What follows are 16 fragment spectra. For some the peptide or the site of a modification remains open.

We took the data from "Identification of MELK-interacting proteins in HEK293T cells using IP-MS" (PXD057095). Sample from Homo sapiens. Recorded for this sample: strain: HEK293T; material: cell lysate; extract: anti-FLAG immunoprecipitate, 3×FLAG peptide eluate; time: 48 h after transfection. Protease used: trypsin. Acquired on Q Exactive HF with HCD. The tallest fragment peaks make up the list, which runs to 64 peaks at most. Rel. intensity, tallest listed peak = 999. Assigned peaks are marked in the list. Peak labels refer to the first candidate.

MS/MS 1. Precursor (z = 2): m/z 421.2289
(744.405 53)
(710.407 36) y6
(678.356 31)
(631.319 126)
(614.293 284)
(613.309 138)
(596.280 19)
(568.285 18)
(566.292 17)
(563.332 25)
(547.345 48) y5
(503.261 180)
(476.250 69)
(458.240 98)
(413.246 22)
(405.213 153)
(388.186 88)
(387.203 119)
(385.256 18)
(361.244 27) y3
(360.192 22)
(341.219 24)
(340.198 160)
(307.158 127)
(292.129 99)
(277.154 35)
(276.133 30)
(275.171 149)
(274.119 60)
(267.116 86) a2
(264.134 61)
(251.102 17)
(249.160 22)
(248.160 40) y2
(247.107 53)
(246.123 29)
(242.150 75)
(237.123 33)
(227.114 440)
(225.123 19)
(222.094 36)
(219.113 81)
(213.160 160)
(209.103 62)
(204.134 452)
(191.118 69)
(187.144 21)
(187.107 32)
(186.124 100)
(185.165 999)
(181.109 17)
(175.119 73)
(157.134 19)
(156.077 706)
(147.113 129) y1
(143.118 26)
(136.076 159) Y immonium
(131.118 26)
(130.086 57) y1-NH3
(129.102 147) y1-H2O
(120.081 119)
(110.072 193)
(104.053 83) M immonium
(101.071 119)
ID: MYSVLTK
ID confidence: 90%
Precursor error: +2.0 ppm | Bond coverage: 5 of 6

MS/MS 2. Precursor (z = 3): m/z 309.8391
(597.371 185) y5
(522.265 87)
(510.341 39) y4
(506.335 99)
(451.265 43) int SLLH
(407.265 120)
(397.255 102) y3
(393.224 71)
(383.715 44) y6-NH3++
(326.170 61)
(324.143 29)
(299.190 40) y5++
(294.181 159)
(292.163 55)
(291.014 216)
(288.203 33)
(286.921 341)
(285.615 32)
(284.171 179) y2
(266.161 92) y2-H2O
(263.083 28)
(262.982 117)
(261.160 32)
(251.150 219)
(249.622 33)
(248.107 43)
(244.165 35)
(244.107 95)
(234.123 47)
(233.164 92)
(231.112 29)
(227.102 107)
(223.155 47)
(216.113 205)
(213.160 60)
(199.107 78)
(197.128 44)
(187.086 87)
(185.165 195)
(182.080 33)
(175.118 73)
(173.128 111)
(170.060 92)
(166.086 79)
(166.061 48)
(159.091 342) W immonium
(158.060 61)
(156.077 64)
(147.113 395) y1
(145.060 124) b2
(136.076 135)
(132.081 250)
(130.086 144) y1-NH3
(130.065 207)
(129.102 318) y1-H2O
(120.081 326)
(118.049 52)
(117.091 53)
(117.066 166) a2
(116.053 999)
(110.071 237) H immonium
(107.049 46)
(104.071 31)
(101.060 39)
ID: SGWSLLHK
ID confidence: 99%
Precursor error: -2.1 ppm | Bond coverage: 6 of 7

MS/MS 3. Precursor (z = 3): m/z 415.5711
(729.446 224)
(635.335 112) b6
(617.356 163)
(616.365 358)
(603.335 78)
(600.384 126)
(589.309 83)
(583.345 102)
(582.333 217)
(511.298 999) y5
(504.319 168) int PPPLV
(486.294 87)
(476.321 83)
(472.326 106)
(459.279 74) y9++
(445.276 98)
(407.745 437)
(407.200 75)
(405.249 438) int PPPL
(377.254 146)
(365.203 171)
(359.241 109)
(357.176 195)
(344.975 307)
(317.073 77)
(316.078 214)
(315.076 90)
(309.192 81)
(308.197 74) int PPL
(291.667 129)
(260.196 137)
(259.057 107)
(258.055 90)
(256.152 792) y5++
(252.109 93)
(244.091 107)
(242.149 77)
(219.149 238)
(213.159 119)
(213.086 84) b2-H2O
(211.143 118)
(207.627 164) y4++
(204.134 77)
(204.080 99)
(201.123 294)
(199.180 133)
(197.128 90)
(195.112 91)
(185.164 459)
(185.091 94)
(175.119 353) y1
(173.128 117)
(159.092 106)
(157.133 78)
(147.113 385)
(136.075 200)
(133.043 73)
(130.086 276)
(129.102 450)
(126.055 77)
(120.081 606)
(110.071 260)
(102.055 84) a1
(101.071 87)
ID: ETPPPLVPPAAR
ID confidence: 90%
Precursor error: -0.8 ppm | Bond coverage: 5 of 11

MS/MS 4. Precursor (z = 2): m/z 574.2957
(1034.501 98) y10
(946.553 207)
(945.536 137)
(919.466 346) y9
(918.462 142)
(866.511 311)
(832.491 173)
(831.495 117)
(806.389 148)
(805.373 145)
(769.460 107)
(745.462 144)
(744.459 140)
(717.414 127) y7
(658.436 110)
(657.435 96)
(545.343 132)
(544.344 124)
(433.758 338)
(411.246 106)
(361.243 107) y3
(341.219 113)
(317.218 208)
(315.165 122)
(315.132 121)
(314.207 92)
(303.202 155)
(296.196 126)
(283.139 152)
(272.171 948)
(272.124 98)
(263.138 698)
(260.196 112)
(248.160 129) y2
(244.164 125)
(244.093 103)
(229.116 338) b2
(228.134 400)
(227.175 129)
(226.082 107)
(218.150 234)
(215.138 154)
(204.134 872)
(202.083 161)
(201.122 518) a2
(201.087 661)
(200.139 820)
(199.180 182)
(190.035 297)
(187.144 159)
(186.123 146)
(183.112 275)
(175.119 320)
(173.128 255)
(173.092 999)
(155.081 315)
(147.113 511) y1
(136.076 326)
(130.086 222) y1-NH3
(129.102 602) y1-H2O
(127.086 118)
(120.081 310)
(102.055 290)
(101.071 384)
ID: LDSDGADLLTK
ID confidence: 90%
Precursor error: +0.0 ppm | Bond coverage: 6 of 10

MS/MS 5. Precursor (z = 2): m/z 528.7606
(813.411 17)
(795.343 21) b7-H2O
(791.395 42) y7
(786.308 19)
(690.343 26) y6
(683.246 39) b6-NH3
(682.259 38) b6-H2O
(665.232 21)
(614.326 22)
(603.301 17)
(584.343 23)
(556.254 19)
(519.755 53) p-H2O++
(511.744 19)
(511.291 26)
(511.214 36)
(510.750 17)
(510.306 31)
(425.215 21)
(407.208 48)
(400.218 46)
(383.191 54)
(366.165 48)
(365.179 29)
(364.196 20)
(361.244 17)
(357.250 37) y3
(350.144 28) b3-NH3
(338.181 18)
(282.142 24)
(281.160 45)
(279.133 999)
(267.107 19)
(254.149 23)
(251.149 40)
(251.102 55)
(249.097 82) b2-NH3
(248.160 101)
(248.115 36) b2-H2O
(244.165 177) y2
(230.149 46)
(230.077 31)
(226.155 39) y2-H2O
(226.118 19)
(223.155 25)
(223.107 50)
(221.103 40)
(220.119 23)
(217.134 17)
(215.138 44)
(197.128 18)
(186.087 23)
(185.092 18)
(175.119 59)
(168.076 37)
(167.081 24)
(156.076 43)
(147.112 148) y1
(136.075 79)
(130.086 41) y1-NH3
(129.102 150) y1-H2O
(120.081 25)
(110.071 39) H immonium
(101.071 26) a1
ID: QHTSMDLPK
ID confidence: 99%
Precursor error: -0.3 ppm | Bond coverage: 5 of 8

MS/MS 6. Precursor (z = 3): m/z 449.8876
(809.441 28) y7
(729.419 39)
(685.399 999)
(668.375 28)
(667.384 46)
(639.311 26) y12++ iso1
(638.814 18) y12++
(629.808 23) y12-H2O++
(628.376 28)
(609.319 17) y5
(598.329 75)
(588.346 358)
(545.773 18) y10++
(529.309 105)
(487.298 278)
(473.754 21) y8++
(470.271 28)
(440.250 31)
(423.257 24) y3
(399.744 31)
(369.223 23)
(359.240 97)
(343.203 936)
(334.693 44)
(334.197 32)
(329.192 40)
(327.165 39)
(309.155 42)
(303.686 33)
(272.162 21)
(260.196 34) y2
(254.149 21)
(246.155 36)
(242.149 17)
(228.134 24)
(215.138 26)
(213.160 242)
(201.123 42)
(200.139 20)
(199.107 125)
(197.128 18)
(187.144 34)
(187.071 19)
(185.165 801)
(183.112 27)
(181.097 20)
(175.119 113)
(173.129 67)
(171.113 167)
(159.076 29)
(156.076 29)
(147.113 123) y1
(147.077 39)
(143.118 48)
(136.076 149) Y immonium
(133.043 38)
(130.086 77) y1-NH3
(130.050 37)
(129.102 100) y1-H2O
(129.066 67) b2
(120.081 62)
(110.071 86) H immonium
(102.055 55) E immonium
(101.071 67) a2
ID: AGESGHTVADYLK
ID confidence: 90%
Precursor error: -4.2 ppm | Bond coverage: 9 of 12

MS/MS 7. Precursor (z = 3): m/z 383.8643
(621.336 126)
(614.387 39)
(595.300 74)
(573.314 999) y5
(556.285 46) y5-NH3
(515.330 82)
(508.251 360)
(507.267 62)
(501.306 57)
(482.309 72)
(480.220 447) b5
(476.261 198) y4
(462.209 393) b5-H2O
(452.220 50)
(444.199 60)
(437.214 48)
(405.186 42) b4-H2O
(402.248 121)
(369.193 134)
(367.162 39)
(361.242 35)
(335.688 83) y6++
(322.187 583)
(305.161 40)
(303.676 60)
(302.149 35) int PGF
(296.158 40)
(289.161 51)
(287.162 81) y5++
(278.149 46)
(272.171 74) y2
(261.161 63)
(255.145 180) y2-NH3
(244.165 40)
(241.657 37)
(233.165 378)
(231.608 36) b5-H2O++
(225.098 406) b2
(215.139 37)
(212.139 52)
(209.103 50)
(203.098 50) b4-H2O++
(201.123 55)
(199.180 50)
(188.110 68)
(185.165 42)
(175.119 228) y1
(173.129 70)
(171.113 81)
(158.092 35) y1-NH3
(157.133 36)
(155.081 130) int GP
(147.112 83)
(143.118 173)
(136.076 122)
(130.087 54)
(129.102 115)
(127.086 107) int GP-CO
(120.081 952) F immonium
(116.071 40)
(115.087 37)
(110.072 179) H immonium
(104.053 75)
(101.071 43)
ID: HSPTGPPGFPR
ID confidence: 99%
Precursor error: -1.4 ppm | Bond coverage: 6 of 10

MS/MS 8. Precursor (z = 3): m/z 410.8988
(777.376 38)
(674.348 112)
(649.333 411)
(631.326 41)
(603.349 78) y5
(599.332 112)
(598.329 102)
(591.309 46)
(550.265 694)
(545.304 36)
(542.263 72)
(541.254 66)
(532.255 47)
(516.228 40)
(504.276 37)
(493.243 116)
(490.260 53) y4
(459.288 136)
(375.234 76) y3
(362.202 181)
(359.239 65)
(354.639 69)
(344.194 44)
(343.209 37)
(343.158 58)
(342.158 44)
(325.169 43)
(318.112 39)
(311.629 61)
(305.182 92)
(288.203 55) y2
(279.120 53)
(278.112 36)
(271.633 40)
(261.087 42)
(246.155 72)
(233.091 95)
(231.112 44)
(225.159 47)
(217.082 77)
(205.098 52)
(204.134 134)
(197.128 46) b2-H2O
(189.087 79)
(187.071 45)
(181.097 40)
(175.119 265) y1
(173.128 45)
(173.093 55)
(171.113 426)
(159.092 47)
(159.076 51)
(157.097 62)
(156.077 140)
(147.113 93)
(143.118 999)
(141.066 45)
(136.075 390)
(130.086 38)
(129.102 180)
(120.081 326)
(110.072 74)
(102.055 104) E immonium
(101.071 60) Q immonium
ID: TIQERLDSLR
ID confidence: 90%
Precursor error: +1.4 ppm | Bond coverage: 5 of 9

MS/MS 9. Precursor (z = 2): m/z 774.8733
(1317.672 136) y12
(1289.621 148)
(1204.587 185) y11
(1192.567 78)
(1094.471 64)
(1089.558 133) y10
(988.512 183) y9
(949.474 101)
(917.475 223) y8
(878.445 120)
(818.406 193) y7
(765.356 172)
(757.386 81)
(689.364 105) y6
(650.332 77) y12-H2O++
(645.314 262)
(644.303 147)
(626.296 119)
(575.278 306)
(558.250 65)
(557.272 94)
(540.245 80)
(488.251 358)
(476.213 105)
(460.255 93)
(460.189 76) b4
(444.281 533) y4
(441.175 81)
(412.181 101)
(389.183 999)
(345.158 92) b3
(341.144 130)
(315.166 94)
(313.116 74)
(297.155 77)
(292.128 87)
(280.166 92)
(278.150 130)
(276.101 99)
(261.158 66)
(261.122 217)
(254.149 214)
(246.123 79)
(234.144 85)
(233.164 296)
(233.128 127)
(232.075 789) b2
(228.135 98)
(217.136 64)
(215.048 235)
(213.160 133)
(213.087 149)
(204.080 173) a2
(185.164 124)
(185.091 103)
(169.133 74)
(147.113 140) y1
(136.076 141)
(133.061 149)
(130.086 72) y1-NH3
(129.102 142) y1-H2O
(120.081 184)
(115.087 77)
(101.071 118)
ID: AC[+57.0215]LDTAVENMPSLK
ID confidence: 99%
Precursor error: -0.2 ppm | Bond coverage: 9 of 13

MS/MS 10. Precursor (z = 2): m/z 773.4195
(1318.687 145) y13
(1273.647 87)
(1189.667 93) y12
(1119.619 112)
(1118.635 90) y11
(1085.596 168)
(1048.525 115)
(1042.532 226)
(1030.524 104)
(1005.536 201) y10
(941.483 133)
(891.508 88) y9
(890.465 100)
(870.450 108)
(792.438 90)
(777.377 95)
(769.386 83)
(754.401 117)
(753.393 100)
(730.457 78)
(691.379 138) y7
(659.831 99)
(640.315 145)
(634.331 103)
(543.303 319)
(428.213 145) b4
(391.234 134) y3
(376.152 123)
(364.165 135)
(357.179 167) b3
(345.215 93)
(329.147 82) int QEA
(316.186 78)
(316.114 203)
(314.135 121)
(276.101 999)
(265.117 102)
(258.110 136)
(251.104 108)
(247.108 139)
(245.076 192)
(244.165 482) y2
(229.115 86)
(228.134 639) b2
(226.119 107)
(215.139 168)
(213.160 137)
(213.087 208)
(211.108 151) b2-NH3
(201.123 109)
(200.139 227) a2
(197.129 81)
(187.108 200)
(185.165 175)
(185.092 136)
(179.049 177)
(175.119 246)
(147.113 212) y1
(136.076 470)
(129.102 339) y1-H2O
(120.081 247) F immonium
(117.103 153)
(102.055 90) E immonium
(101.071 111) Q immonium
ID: VQEAINSLGGSVFPK
ID confidence: 99%
Precursor error: +3.0 ppm | Bond coverage: 9 of 14

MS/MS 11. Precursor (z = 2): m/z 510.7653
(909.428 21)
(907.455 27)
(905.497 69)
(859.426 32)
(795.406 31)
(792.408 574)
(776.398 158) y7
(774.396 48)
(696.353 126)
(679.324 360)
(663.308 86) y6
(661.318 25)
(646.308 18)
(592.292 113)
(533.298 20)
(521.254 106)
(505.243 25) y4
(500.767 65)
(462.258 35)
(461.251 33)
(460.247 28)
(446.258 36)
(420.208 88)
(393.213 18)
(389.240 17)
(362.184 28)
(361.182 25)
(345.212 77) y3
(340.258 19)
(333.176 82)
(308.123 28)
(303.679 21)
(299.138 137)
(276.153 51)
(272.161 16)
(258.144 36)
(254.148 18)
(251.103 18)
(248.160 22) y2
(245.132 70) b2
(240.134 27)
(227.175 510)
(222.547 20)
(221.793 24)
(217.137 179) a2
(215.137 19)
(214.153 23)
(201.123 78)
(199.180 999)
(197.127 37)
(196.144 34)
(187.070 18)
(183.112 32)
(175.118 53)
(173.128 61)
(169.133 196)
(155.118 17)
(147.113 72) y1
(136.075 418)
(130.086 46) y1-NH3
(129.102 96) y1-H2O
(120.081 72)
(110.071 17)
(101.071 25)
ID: LMLGTC[+57.0215]PTK
ID confidence: 90%
Precursor error: +1.6 ppm | Bond coverage: 6 of 8

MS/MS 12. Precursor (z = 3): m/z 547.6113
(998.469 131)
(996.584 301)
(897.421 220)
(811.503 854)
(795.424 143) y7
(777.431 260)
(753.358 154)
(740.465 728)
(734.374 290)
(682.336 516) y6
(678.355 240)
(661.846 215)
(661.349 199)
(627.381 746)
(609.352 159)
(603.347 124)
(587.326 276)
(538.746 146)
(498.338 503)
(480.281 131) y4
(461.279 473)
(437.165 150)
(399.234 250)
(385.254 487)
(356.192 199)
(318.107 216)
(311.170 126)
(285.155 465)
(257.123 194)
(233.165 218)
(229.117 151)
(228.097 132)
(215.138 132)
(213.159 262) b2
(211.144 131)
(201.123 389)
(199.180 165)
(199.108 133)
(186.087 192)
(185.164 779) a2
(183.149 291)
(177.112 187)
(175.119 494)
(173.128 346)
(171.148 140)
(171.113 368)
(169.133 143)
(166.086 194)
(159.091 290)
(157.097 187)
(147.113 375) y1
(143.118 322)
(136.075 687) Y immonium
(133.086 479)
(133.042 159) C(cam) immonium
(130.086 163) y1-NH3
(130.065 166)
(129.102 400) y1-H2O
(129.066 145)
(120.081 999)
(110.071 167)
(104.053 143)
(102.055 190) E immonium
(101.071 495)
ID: VIGIEC[+57.0215]SSISDYAVK
ID confidence: 90%
Precursor error: -0.4 ppm | Bond coverage: 5 of 14

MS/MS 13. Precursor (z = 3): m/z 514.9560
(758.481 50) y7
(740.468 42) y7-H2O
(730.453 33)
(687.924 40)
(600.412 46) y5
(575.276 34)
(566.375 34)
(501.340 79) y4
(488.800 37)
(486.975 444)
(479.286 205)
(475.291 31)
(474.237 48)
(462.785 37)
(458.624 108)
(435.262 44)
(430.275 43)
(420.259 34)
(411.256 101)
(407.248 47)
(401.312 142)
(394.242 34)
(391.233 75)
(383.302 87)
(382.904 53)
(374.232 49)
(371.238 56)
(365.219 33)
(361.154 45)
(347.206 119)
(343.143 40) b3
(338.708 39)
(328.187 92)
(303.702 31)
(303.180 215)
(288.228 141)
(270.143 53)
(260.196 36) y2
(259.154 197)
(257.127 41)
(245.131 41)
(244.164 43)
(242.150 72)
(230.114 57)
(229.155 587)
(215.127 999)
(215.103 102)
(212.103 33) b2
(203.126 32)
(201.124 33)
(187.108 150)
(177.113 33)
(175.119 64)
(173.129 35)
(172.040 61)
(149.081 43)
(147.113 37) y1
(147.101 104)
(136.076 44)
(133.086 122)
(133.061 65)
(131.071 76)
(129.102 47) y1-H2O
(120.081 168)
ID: NPMVETLGTVLQLK
ID confidence: 90%
Precursor error: -1.6 ppm | Bond coverage: 7 of 13

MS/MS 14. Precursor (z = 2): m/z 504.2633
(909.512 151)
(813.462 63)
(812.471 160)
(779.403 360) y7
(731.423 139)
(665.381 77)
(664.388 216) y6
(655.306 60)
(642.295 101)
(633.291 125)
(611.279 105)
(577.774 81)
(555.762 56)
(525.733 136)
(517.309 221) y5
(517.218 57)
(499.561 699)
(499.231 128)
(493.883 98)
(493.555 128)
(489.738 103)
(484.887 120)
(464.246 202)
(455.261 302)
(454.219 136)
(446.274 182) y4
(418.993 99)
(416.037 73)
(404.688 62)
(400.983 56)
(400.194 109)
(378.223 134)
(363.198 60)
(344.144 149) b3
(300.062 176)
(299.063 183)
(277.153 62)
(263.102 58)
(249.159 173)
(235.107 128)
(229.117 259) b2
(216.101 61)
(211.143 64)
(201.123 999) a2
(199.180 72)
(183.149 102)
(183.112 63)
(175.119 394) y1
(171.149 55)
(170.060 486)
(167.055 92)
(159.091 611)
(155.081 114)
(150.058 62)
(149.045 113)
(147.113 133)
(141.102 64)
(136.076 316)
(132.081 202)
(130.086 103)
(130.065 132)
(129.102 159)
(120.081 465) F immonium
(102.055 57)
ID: DLDFASLAR
ID confidence: 99%
Precursor error: +3.7 ppm | Bond coverage: 5 of 8

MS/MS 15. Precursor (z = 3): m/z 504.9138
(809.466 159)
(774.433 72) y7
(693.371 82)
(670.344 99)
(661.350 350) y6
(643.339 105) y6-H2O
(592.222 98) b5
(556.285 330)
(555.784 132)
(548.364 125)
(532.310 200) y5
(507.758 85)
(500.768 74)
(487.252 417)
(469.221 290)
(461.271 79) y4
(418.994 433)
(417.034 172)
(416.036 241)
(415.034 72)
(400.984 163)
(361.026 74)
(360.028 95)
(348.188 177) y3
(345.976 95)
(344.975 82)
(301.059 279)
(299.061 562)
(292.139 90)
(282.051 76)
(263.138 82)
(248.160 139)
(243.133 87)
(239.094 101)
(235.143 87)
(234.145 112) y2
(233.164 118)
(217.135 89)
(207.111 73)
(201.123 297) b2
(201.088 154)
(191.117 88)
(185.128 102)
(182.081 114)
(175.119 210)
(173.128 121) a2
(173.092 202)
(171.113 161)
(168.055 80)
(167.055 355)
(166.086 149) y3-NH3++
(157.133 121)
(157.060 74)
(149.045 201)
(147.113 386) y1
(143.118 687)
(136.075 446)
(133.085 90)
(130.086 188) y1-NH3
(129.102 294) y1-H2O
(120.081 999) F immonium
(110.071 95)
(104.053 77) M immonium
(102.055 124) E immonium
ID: VTDEM[+15.9949]FLEALNSK
ID confidence: 99%
Precursor error: +1.2 ppm | Bond coverage: 9 of 12

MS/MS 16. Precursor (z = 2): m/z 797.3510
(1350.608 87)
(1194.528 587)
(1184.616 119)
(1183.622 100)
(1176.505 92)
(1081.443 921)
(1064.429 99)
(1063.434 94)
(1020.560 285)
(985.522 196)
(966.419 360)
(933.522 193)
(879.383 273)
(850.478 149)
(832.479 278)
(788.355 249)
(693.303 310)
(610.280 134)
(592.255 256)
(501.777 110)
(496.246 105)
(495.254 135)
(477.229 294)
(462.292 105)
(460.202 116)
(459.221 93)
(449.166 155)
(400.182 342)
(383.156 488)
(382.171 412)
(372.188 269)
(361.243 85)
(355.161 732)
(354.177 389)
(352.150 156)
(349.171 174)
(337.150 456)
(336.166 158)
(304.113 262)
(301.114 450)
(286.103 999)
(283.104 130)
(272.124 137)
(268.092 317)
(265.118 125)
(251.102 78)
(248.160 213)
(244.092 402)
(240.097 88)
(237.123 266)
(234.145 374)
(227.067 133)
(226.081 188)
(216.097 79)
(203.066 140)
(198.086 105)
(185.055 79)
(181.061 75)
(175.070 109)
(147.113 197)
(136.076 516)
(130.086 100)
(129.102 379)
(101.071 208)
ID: no confident match